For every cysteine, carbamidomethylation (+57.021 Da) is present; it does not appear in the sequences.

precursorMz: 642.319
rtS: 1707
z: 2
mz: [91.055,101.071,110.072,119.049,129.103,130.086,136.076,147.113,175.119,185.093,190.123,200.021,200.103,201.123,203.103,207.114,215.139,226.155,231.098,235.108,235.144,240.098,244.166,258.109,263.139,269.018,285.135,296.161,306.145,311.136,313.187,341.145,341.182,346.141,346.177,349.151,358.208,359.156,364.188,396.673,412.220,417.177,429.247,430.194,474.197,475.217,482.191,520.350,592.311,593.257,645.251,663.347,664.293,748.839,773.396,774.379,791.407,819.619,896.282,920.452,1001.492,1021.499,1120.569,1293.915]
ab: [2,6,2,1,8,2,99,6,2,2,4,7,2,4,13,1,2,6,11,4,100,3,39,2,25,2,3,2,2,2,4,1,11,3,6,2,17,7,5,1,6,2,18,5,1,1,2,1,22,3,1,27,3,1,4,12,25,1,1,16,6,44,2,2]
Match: YVTEQAYANPK, very high, 99%
Modifications: none
Calculated mass: 1282.6194 Da
Explained intensity: 89%
Bond coverage: 10 of 10
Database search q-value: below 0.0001
Neutral mass: 1282.623 Da
Explained peaks: [(147.11, "y1"), (244.17, "y2"), (358.21, "y3"), (429.25, "y4"), (592.31, "y5"), (663.35, "y6"), (791.41, "y7"), (920.45, "y8"), (1021.50, "y9"), (1120.57, "y10"), (263.14, "b2"), (364.19, "b3"), (129.10, "y1-H2O"), (130.09, "y1-NH3"), (226.16, "y2-H2O"), (341.18, "y3-NH3"), (412.22, "y4-NH3"), (774.38, "y7-NH3"), (346.18, "b3-H2O"), (475.22, "b4-H2O"), (235.14, "a2"), (200.10, "internal QA"), (201.12, "internal VT"), (203.10, "internal TE-CO"), (207.11, "internal AY-CO"), (231.10, "internal TE"), (235.11, "internal AY"), (240.10, "internal EQ-H2O"), (258.11, "internal EQ"), (306.15, "internal AYA"), (341.15, "internal TEQ-H2O"), (349.15, "internal YAN"), (359.16, "internal TEQ"), (430.19, "internal TEQA"), (101.07, "immonium Q"), (136.08, "immonium Y")]

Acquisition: Conditions of this sample: organism: Treponema phagedenis; material: cell pellet. Digestion was done with trypsin. The mass spectrometer was Q Exactive.